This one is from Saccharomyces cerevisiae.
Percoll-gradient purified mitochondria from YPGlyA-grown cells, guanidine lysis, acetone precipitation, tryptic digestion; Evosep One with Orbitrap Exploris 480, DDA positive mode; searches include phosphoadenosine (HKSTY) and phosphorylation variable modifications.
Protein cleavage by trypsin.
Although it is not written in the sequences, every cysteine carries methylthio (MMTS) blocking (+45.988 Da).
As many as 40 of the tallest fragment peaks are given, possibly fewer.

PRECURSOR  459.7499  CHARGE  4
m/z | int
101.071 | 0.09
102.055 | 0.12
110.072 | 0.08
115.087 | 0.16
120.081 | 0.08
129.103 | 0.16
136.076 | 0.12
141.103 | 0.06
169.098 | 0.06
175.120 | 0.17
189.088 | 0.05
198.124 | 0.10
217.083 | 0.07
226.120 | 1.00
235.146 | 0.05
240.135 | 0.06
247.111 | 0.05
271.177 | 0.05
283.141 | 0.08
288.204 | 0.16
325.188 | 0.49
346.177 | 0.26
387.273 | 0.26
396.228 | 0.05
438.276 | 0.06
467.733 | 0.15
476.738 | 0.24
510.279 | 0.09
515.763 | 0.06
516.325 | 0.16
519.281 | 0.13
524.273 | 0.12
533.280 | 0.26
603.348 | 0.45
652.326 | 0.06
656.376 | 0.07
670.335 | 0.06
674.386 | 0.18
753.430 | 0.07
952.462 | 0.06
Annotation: [(325.188, "int(NLP)"), (603.348, "y5"), (387.273, "y3"), (476.738, "b8++"), (674.386, "y6"), (175.120, "y1"), (288.204, "y2"), (467.733, "b8-H2O++"), (102.055, "a1"), (524.273, "b9-H2O++"), (101.071, "Q immonium"), (283.141, "int(PAN)"), (120.081, "F immonium"), (110.072, "H immonium"), (217.083, "int(SE)"), (656.376, "y6-H2O"), (753.430, "y7-H2O"), (240.135, "b2-H2O"), (141.103, "int(PA-CO)"), (670.335, "b5"), (169.098, "int(PA)"), (952.462, "b8"), (652.326, "b5-H2O"), (271.177, "y2-NH3"), (189.088, "int(SE-CO)"), (396.228, "int(PANL)")]
Ranked matches:
1. EKQFHPANLPASEVLR [99%]
Elemental formula: C82H130N24O24
Error: +0.8 ppm
Bonds covered: 7 of 15
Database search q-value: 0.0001
Source protein: Acetolactate synthase small subunit, mitochondrial (ILV6, P25605)
Position in protein: 201-216
Species: Saccharomyces cerevisiae
Neutral mass: 1834.970 Da
Order not fixed by the main ion series: E1-H5, P6-N8, L9-P10, S12-E13